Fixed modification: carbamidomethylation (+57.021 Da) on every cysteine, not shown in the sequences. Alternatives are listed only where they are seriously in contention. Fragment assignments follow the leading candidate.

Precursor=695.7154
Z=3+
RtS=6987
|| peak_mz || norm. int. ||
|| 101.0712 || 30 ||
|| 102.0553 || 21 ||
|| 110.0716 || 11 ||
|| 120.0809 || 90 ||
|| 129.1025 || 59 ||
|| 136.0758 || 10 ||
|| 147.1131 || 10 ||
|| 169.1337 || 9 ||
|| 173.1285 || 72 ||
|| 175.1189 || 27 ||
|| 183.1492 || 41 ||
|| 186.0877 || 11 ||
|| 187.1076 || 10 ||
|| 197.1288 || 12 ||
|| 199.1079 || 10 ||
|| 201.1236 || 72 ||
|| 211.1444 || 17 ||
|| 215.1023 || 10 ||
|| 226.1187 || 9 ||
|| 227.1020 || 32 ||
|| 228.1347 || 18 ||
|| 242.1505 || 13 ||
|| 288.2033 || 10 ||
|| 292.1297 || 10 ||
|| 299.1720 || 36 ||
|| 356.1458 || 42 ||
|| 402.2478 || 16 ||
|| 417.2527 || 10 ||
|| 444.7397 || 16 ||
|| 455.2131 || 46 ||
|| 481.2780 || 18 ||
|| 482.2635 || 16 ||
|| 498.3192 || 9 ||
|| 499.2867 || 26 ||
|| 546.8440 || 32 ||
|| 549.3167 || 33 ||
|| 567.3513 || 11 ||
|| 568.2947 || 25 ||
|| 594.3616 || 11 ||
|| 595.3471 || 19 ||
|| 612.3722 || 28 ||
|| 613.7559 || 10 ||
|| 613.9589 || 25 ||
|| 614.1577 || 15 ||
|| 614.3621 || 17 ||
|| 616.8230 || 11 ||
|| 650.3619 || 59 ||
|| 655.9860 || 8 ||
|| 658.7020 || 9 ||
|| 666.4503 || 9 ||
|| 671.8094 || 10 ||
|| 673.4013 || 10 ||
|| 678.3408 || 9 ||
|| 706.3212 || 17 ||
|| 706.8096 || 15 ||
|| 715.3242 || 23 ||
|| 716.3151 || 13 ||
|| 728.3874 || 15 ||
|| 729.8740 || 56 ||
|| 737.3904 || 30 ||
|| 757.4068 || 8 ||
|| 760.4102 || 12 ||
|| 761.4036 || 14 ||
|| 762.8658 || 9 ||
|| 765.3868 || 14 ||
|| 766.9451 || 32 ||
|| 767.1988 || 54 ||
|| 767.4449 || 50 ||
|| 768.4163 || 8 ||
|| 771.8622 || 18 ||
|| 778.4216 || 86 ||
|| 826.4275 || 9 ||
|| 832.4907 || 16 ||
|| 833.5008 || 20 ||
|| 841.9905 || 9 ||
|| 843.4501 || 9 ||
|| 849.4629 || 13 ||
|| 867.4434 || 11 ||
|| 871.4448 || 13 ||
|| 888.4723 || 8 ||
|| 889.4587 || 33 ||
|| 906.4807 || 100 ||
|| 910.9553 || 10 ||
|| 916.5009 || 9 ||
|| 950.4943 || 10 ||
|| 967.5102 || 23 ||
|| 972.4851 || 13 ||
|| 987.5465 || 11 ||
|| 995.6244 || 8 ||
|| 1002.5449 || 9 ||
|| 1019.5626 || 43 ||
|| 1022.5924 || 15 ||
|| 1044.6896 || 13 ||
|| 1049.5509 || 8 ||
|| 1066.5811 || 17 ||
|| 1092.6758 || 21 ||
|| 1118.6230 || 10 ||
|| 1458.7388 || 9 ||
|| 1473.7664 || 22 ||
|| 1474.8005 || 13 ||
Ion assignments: y1 +R 175.1189 | y2 +L 288.2033 | y3 +N 402.2478 | y4 +F 549.3167 | y5 +T 650.3619 | y6 +Q 778.4216 | y7 +Q 906.4807 | y8 +I 1019.5626 | y9 +V 1118.6230 | y12 +PEE 1473.7664 | y12^2 737.3904 | b2 +SL 201.1236 | b5 +LNA 499.2867 | b6 +L 612.3722 | b9 +PEE 967.5102 | b10 +V 1066.5811 | y6-H2O 760.4102 | y7-H2O 888.4723 | y7-NH3 889.4587 | y7-H2O^2 444.7397 | y8-NH3 1002.5449 | y12-H2O^2 728.3874 | b5-H2O 481.2780 | b5-NH3 482.2635 | b6-H2O 594.3616 | b6-NH3 595.3471 | b10-NH3 1049.5509 | a2 173.1285 | internal LP-CO 183.1492 | internal NA 186.0877 | internal PE-CO 199.1079 | internal LP 211.1444 | internal PE 227.1020 | internal LN 228.1347 | internal IQ 242.1505 | internal LNA 299.1720 | internal PEE 356.1458 | internal PEEV 455.2131 | internal PEEVI 568.2947 | immonium Q 101.0712 | immonium E 102.0553 | immonium F 120.0809
Likeliest peptide: SLLNALPEEVIQQTFNLR
Assignment confidence: 99%
Mods: none
Cleavages seen: 12 of 17
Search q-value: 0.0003
Neutral mass: 2084.124 Da
Cleavage: one end was not made by the enzyme
Residues whose order the peaks leave open: S1-L2, L3-A5, P7-E9

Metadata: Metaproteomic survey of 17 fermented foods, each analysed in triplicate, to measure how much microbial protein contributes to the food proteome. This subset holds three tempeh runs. The sample: material: tempeh; extract: SDS lysate, S-Trap tryptic peptides. The sample was digested using trypsin. Spectra were recorded on Orbitrap Exploris 480 using HCD fragmentation.